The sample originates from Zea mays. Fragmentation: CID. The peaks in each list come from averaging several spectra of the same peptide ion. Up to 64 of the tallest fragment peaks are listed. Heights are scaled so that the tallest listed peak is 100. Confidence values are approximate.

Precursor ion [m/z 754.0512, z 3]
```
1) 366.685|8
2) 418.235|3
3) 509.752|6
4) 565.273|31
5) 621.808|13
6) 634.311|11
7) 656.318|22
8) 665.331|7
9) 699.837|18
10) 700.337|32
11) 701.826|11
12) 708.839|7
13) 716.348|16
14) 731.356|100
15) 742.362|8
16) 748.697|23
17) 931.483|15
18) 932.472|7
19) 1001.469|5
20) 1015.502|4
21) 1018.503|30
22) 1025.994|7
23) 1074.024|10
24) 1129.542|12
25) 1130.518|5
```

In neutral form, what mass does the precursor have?
Result 2259.132 Da; calc: (m/z − 1.00728) × 3.

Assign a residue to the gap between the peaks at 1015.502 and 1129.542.
The observed gap, 114.040, agrees with the residue mass of asparagine (N), 114.043.

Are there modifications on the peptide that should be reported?
Yes; carbamidomethylation on C8.

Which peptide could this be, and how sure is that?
{"IPYRPVEC(+57.02)NLSSLPTDRDK": 0.99}

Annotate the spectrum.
{"y6": 731.356, "b12-NH3 2+": 700.337, "b9 2+": 565.273, "y9": 1018.503, "b11-H2O 2+": 656.318, "b12-H2O 2+": 699.837, "y18 3+": 716.348, "y8": 931.483, "b10 2+": 621.808, "b9": 1129.542, "y5": 634.311, "y18 2+": 1074.024, "b12 2+": 708.839, "y8 isotope": 932.472, "b11 2+": 665.331, "y9 2+": 509.752, "y9-NH3": 1001.469, "b8": 1015.502, "y3": 418.235}